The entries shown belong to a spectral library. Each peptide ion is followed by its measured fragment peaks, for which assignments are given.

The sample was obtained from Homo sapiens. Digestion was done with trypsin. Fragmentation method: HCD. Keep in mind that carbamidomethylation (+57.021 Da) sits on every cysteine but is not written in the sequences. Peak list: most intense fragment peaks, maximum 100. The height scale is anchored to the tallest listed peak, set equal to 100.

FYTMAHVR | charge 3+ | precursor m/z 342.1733
103.055 | 6
104.053 | 2 Imm-M
110.072 | 5 Imm-H
119.049 | 1
120.081 | 100 Imm-F
136.070 | 2
136.076 | 49 Imm-Y
157.097 | 15
175.119 | 7 y1
192.102 | 7
205.101 | 13 internal TM-28
206.127 | 4 y3(2+)
209.103 | 1 internal AH
233.095 | 6 internal TM
234.124 | 1
235.155 | 3
237.124 | 13 internal YT-28
241.646 | 7 y4(2+)
247.107 | 4 internal YT-18
265.118 | 7 internal YT
274.188 | 4 y2
283.144 | 15 a2
284.655 | 1
285.157 | 6
285.187 | 1
304.302 | 3
307.166 | 8 y5(2+)
348.684 | 3 y6-18(2+)
357.690 | 15 y6(2+)
360.030 | 2
362.682 | 2
411.246 | 15 y3
420.246 | 3
422.180 | 1
430.215 | 4 y7-18(2+)
430.710 | 1 y7-17(2+)
437.251 | 1
439.221 | 7 y7(2+)
465.256 | 1 y4-17
482.284 | 46 y4
596.297 | 1 y5-17
613.324 | 32 y5
714.372 | 12 y6
724.356 | 3
Conf.: almost certain

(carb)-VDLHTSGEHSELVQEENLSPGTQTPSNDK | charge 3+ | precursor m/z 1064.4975
258.109 | 5 b2
371.192 | 2 b3
387.150 | 3 internal QEE
414.161 | 3 internal PSND
467.226 | 3 internal DLHT
480.258 | 2 a4
485.234 | 2 internal PGTQT
508.251 | 10 b4
522.753 | 5 y10(2+)
523.256 | 6 y10(2+) 13C
526.264 | 2
542.256 | 2 y5-18
553.750 | 2 b10(2+)
560.267 | 47 y5
566.274 | 6 y11(2+)
597.265 | 2
609.284 | 6
609.765 | 7
618.270 | 21 b11(2+)
653.306 | 5
660.818 | 2
661.317 | 17 y6
674.812 | 14 b12(2+)
683.305 | 3
724.344 | 8 b13(2+)
732.859 | 2
740.323 | 2
767.358 | 2
788.371 | 7 b14(2+)
790.367 | 2
831.403 | 2
837.362 | 2
839.394 | 2
841.385 | 2
844.401 | 2
852.893 | 8 b15(2+)
882.397 | 6 b8
890.417 | 6 y8
898.394 | 3
904.409 | 3
908.405 | 2 b16-18(2+)
917.419 | 9 b16(2+)
943.418 | 3
947.444 | 11 y9
953.432 | 2
965.929 | 5 b17-17(2+)
974.438 | 18 b17(2+)
1000.472 | 3
1010.464 | 2
1013.457 | 2
1019.452 | 2 b9
1021.957 | 2
1022.478 | 5 b18-17(2+)
1022.967 | 6
1026.485 | 9 y10-18
1030.983 | 10 b18(2+)
1032.467 | 2
1044.495 | 100 y10
1056.989 | 5
1066.485 | 8
1074.497 | 5 b19(2+)
1113.514 | 3 y11-18
1131.528 | 55 y11
1134.518 | 5
1153.483 | 2
1197.540 | 2
1218.551 | 5
1224.219 | 2
1224.582 | 2
1224.888 | 3
1235.531 | 5 b11
1236.550 | 2
1244.619 | 8 y12
1245.610 | 8
1257.534 | 2
1294.589 | 2
1305.609 | 3
1331.584 | 3
1342.625 | 3 y25(2+)
1348.602 | 10 b12
1349.618 | 10
1358.650 | 8 y13
1405.666 | 5
1411.631 | 2
1430.636 | 2
1447.686 | 20 b13
1470.689 | 2 y14-17
1487.692 | 6 y14
1488.707 | 7 y14 13C
1575.744 | 6 b14
1577.724 | 2
1599.733 | 2 y15-17
1616.735 | 6 y15
1691.744 | 2
1727.752 | 3 y16-17
1744.827 | 5
1745.799 | 3
2129.977 | 5 b19-18
2148.978 | 3
2149.935 | 3
Conf.: almost certain

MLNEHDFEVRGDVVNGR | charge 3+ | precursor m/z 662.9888
147.113 | 12
155.082 | 4
167.082 | 6
172.116 | 21
173.092 | 19
175.119 | 7 y1
195.076 | 8
199.108 | 7
201.087 | 19
213.086 | 7
217.137 | 98 a2
226.155 | 7
227.103 | 12
244.093 | 16
244.166 | 38
245.132 | 24 b2
253.091 | 7
259.076 | 12
272.039 | 7
287.027 | 40
288.126 | 11
315.059 | 94
316.114 | 15
326.170 | 8
328.118 | 6
329.178 | 9
342.129 | 10
359.049 | 35
359.174 | 14 b3
428.225 | 4 y4-17
441.195 | 11
445.253 | 7 y4
475.153 | 4
478.180 | 7
486.273 | 68 y9(2+)
488.219 | 7 b4
500.583 | 23
505.780 | 51
537.594 | 11
544.321 | 34 y5
546.923 | 11
563.291 | 7
564.593 | 7
569.605 | 7
569.794 | 5
570.264 | 10
570.362 | 11
575.942 | 7
576.273 | 13
581.614 | 38 y15(3+)
585.270 | 8
597.283 | 7
613.631 | 6
619.307 | 37 y16(3+)
620.290 | 23
622.963 | 10
623.633 | 12
624.328 | 53 y11(2+)
625.344 | 11
632.844 | 7
651.308 | 6
655.301 | 7
657.316 | 17 prec-17(3+)
681.842 | 44 y12(2+)
685.392 | 32
716.369 | 16 y7
720.366 | 16
722.318 | 7 b12(2+)
740.302 | 13 b6
742.358 | 7
750.372 | 100 y13(2+)
784.458 | 30
805.884 | 12 y14-18(2+)
814.891 | 39 y14(2+)
833.455 | 5
836.382 | 8
854.405 | 8
855.425 | 9
863.404 | 18 y15-17(2+)
871.914 | 96 y15(2+)
872.584 | 4
877.397 | 4
880.419 | 7
882.422 | 7
883.440 | 5
901.460 | 9
913.500 | 24
920.474 | 12
928.457 | 21 y16(2+)
933.945 | 15
934.435 | 9
968.451 | 18
1010.552 | 55
1014.547 | 8
1016.412 | 13 b8
1049.534 | 16
1081.483 | 9
1083.530 | 9
1125.584 | 24
1199.498 | 7
Conf.: almost certain

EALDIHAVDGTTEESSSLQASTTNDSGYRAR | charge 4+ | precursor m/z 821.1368
228.135 | 3
231.098 | 12 internal TE
259.093 | 7 internal EE
328.114 | 7
355.190 | 15 y6(2+)
360.140 | 7 internal TEE
411.187 | 8 b4-18
429.201 | 4 b4
470.225 | 4
552.772 | 3 b11-18(2+)
553.271 | 7
570.774 | 7 y10(2+)
574.294 | 7
576.288 | 3
585.285 | 13
589.791 | 7
594.290 | 16
603.293 | 6 b12-18(2+)
614.288 | 31 y11(2+)
649.367 | 7
649.807 | 60 y12(2+)
658.811 | 9
661.330 | 9 b6-18
667.817 | 4 b13-18(2+)
676.820 | 6 b13(2+)
679.342 | 10 b6
692.348 | 3 y6-17
704.836 | 7 y13-18(2+)
705.327 | 27 y13-17(2+)
709.375 | 36 y6
713.837 | 65 y13(2+)
723.338 | 8
732.372 | 16 b7-18
741.846 | 3
750.378 | 13 b7
770.380 | 44 y14(2+)
776.357 | 3
778.445 | 4
783.987 | 4
803.125 | 3
804.886 | 6 y15-18(2+)
805.387 | 8 y15-17(2+)
807.877 | 3
812.373 | 3
813.895 | 63 y15(2+)
831.440 | 23 b8-18
839.894 | 6
848.421 | 6
848.909 | 8 y16-17(2+)
849.443 | 23 b8
857.413 | 70 y16(2+)
874.412 | 3
882.913 | 3
883.418 | 8
891.926 | 9 y17-18(2+)
892.408 | 14 y17-17(2+)
893.465 | 8
900.929 | 100 y17(2+)
946.466 | 16 b9-18
947.457 | 13
947.940 | 4
956.444 | 19 y18-18(2+)
964.481 | 12 b9
965.452 | 73 y18(2+)
975.017 | 3
1003.485 | 19 b10-18
1012.444 | 5
1020.966 | 9 y19-18(2+)
1021.469 | 26 y9-18
1029.971 | 47 y19(2+)
1071.488 | 7 b21(2+)
1078.525 | 8
1080.498 | 21 y20(2+)
1086.530 | 17
1104.533 | 28 b11-18
1122.540 | 12 b11
1123.536 | 15 b11 13C
1143.532 | 3
1160.027 | 9
1162.560 | 3
1167.544 | 6
1169.557 | 7
1187.565 | 14
1189.566 | 7
1200.673 | 7
1205.579 | 12 b12-18
1210.544 | 6 y11-17
1217.035 | 3 y23(2+)
1217.547 | 11
1223.593 | 7 b12
1267.082 | 3
1281.597 | 9 y12-17
1282.581 | 7
1303.094 | 5
1317.620 | 3
1334.617 | 8 b13-18
1335.631 | 8 b13-18 13C
1352.643 | 6 b13
1353.637 | 7 b13 13C
1463.675 | 3 b14-18
Conf.: almost certain